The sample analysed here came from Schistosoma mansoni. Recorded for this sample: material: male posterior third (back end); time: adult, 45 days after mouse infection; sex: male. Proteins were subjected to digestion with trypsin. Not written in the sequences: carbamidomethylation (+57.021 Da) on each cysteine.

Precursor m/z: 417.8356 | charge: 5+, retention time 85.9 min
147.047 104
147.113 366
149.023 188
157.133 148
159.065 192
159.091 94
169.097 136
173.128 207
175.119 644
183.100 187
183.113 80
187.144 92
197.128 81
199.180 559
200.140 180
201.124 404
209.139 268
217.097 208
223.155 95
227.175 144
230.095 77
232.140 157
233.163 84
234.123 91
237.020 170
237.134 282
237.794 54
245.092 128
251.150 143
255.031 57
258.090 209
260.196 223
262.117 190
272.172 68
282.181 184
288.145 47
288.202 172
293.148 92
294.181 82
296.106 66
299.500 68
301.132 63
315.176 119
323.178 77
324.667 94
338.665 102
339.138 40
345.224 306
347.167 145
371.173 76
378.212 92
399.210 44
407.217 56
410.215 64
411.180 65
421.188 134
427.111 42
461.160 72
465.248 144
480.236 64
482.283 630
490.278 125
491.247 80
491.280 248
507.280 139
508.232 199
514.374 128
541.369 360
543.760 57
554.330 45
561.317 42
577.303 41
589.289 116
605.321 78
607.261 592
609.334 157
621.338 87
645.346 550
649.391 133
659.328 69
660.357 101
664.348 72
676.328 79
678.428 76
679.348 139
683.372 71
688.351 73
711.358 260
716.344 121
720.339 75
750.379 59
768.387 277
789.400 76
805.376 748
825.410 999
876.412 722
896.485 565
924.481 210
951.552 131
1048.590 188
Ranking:
1. HVHISHGGVLPCIHPALLK | 0.99
Chemical formula: C95H153N29O22S
Monoisotopic mass: 2084.1466 Da
Matched intensity: 27%
Bond coverage: 12 of 18
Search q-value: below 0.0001
Protein: Histone H2A (G4VN61)
Neutral mass: 2084.142 Da
Explained peaks: y1 147.113, y3++ 187.144, a2 209.139, b2 237.134, b6+++ 237.794, y2 260.196, int(PAL) 282.181, int(SHGG) 339.138, int(LPC) 371.173, int(CIH) 411.180, int(PCIH) 508.232, y5 541.369, y6 678.428, b7-H2O 750.379, b7 768.387, b8 825.410, a9 896.485, b9 924.481, y8 951.552, y9 1048.590